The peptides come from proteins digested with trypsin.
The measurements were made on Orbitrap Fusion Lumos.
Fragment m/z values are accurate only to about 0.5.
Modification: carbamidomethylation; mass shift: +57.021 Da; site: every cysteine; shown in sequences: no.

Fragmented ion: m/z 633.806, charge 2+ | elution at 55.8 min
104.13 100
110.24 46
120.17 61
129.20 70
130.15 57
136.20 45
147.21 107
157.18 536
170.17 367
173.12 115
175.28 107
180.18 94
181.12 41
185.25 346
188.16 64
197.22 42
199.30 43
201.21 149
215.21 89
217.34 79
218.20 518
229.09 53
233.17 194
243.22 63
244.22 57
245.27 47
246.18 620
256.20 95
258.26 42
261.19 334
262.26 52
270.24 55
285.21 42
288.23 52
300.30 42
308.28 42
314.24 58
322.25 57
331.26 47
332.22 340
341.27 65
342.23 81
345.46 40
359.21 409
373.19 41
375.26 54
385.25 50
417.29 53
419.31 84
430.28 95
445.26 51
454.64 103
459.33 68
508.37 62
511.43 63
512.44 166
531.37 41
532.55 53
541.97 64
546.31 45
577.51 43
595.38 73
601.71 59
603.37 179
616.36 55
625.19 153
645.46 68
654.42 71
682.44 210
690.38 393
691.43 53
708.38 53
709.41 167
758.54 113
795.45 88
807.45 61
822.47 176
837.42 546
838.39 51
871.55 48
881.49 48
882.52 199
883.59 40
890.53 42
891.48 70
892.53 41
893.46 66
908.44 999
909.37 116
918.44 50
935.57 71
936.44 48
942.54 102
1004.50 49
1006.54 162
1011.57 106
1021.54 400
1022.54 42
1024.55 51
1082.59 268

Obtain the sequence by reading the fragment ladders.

The precursor at m/z 633.806 with charge 2+ has a neutral mass of 1265.597 Da.

From a start of water plus a proton (19.018), the y ions read from the C-terminal end:
y1 175.28: +156.26 = R
y2 322.25: +146.97 = F
y3 459.33: +137.08 = H
y4 546.31: +86.98 = S
y5 603.37: +57.06 = G
y6 690.38: +87.01 = S
y7 837.42: +147.04 = F
y8 908.44: +71.02 = A
y9 1021.54: +113.10 = L/I
Last y ion to whole peptide (MH+): 245.06 = a gap that fits M + N (order open)

For the b series, read from the N-terminus and start from a proton (1.007):
b2 246.18: +245.17 = a gap that fits M + N (order open)
b3 359.21: +113.03 = L/I
b4 430.28: +71.07 = A

That gives [245.17]LAFSGSHFR; these steps do not settle the rest. Read L as L or I.

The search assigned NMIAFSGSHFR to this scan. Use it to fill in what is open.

NM weighs 245.083, for the gap of 245.17.
Calculated mass 1265.598 Da; observed 1265.597 Da.

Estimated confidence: 99%
Assigned peaks: 104.13 -> imm M; 110.24 -> imm H; 120.17 -> imm F; 157.18 -> y1-H2O; 175.28 -> y1; 218.20 -> a2; 229.09 -> b2-NH3; 246.18 -> b2; 322.25 -> y2; 331.26 -> a3; 341.27 -> b3-H2O; 342.23 -> b3-NH3; 359.21 -> b3; 419.31 -> y7++; 430.28 -> b4; 459.33 -> y3; 546.31 -> y4; 603.37 -> y5; 690.38 -> y6; 691.43 -> y6 isotope; 837.42 -> y7; 838.39 -> y7 isotope; 890.53 -> y8-H2O; 891.48 -> y8-NH3; 892.53 -> y8-NH3 isotope; 908.44 -> y8; 909.37 -> y8 isotope; 1004.50 -> y9-NH3; 1021.54 -> y9; 1022.54 -> y9 isotope